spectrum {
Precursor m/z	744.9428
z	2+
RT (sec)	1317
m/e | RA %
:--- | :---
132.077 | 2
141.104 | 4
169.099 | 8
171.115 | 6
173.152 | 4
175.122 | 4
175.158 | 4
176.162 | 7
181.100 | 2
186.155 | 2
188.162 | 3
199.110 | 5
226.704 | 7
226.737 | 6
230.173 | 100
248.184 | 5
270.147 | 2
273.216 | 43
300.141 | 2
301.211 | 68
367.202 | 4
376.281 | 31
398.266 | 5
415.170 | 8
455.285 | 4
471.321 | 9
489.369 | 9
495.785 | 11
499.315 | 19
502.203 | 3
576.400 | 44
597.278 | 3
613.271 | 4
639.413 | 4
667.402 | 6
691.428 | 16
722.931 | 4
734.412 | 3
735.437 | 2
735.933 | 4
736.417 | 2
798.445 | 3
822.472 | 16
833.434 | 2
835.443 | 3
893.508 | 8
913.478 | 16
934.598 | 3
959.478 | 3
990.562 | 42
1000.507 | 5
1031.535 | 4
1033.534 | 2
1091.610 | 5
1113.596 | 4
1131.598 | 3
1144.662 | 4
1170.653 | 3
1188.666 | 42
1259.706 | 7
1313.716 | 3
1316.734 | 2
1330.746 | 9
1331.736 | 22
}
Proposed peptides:
1. [TMT6plex]-APTPAMDSLK[TMT6plex] | 99%
Mods: a TMT 6/10/11-plex tag on the N-terminus and a TMT 6/10/11-plex tag on K10
Molecular formula: C60[13C]8H115N13[15N]2O19S
Theoretical neutral mass: 1487.8423 Da
Error: +19.3 ppm
Matched intensity: 81%
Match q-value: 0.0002
Precursor neutral mass: 1487.871 Da
Peak assignments: 230.173 = cleaved tag, 301.211 = b1+, 576.400 = y3+, 273.216 = a1+, 1188.666 = y9+, 990.562 = y7+, 376.281 = y1+, 499.315 = b3+, 822.472 = y5+, 913.478 = b7+, 691.428 = y4+, 495.785 = y7++, 489.369 = y2+, 471.321 = a3+, 415.170 = internal PAMD, 169.099 = internal PA, 893.508 = y6+, 171.115 = internal PT-CO, 667.402 = b5+, 1091.610 = y8+, 1000.507 = b8+, 199.110 = internal PT, 398.266 = b2+, 367.202 = internal PTPA, 141.104 = internal PA-CO, 639.413 = a5+, 735.933 = precursor-H2O++, 613.271 = internal PTPAMD, 1113.596 = b9+, 1170.653 = y9-H2O+, 798.445 = b6+, 502.203 = internal PAMDS, 181.100 = internal PT-H2O, 270.147 = internal TPA, 300.141 = internal PAM

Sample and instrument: The sample originates from Arabidopsis thaliana. Conditions of this sample: material: whole seedlings. Protease used: trypsin. The peptide ions were fragmented by HCD; the mass spectrometer was Q Exactive.